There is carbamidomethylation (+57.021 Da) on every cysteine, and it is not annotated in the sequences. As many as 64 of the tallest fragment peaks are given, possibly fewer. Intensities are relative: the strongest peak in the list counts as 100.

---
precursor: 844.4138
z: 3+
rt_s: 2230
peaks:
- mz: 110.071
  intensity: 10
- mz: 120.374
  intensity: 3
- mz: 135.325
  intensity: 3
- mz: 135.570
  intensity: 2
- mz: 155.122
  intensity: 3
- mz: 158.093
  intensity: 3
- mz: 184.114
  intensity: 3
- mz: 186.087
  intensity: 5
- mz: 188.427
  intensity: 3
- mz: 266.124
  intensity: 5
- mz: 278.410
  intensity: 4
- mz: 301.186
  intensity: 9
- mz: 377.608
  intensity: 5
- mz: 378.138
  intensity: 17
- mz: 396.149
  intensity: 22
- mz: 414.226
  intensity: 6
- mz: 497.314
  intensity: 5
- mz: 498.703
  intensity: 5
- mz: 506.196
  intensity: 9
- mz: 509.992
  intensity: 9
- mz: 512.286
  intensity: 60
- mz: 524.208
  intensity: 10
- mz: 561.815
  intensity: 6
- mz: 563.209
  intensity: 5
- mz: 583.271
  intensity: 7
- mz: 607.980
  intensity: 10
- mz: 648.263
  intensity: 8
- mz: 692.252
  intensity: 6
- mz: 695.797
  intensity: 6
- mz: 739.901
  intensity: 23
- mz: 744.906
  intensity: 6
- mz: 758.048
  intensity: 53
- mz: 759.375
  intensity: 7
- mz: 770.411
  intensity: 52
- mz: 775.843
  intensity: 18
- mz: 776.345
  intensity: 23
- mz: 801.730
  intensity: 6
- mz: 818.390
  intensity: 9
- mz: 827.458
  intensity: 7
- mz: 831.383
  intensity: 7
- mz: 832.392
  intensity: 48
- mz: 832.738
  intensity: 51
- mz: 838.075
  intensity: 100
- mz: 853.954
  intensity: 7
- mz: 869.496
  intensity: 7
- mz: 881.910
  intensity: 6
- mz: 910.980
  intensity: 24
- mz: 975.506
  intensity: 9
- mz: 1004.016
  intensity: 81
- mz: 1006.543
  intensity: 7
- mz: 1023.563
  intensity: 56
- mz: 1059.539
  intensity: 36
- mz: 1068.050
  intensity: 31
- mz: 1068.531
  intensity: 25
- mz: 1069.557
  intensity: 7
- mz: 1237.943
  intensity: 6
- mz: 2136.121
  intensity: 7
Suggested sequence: EEHQGENLDENLVPVAAAEGRPR as its M+1 isotope
Est. probability: 90%
Mods: none; Backbone bonds with an ion: 11 of 22; Protein's organism: Homo sapiens; Residues the ladder does not order: L8-D9, E10-N11, P14-V15, A16-R23
Peak identities: 827.458 -> y8 | 414.226 -> y8++ | 1023.563 -> y10 +PV | 512.286 -> y10++ | 561.815 -> y11++ +V | 739.901 -> y14++ +ENL | 853.954 -> y16++ +LD | 910.980 -> y17++ +N | 975.506 -> y18++ +E | 1004.016 -> y19++ +G | 1068.050 -> y20++ +Q | 758.048 -> y21+++ +H | 396.149 -> b3 +EEH | 524.208 -> b4 +Q | 648.263 -> b11++ | 158.093 -> y1-NH3 | 1006.543 -> y10-NH3 | 1059.539 -> y20-NH3++ | 378.138 -> b3-H2O | 506.196 -> b4-H2O | 692.252 -> b6-H2O | 695.797 -> b12-H2O++ | 838.075 -> p-H2O+++ | 186.087 -> int(QG) | 266.124 -> int(HQ) | 110.071 -> imm H

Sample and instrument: The sample was taken from Homo sapiens. The digest was prepared with trypsin. For these spectra the fragmentation method was HCD.